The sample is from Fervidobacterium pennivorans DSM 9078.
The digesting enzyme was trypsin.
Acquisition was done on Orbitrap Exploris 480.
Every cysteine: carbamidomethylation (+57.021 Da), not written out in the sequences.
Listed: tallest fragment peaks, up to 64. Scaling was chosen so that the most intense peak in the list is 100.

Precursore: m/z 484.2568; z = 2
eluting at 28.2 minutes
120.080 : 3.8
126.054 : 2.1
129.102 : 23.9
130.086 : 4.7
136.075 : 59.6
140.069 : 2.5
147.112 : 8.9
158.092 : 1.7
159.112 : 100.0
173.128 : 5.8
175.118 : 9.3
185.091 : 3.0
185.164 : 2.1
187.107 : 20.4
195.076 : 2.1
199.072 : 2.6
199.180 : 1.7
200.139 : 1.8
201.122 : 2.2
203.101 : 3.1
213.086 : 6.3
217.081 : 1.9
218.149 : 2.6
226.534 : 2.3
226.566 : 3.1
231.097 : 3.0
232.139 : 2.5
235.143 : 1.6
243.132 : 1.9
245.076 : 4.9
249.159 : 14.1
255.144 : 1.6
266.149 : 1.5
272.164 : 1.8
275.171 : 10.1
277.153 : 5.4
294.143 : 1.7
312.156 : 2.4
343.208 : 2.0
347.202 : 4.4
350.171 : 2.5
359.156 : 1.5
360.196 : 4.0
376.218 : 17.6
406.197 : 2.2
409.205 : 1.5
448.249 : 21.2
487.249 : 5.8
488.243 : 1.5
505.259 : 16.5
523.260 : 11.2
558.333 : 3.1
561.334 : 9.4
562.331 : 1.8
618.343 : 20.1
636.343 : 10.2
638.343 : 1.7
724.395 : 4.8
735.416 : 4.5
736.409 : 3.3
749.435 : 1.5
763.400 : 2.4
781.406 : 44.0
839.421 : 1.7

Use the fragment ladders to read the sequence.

The precursor sits at m/z 484.2568 with charge 2+, so the neutral mass is 966.499 Da.

y series, reading in from the C-terminus, initial value water plus a proton (19.018):
y1 147.112: +128.094 = K
y2 218.149: +71.037 = A
y3 275.171: +57.022 = G
y4 376.218: +101.047 = T
y5 505.259: +129.041 = E
y6 618.343: +113.084 = L/I
y7 781.406: +163.063 = Y
Gap from the last y ion to MH+: 186.10 = perhaps S + V (order unknown)

Series: b; read from: N-terminus; start: a proton (1.007):
b2 187.107: +186.100 = perhaps S + V (order unknown)
b3 350.171: +163.064 = Y

What the steps support is [gap 186.100]YLETGAK; they leave the rest open. Leu and Ile weigh the same, so both are written L.

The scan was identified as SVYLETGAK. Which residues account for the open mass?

The gap of 186.100 is SV, calculated 186.100.
Calculated mass 966.502 Da; observed 966.499 Da.

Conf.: 99%
Identified fragments: y1 = 147.112, y2 = 218.149, y3 = 275.171, y4 = 376.218, y5 = 505.259, y6 = 618.343, y7 = 781.406, b2 = 187.107, b3 = 350.171, y1-H2O = 129.102, y1-NH3 = 130.086, y2-H2O = 200.139, y2-NH3 = 201.122, y5-H2O = 487.249, y7-H2O = 763.400, a2 = 159.112, int. ET-CO = 203.101, int. ET-H2O = 213.086, int. ET = 231.097, int. LE = 243.132, int. YL-CO = 249.159, int. YL = 277.153, int. ETGA = 359.156, int. YLE = 406.197, Y immonium = 136.075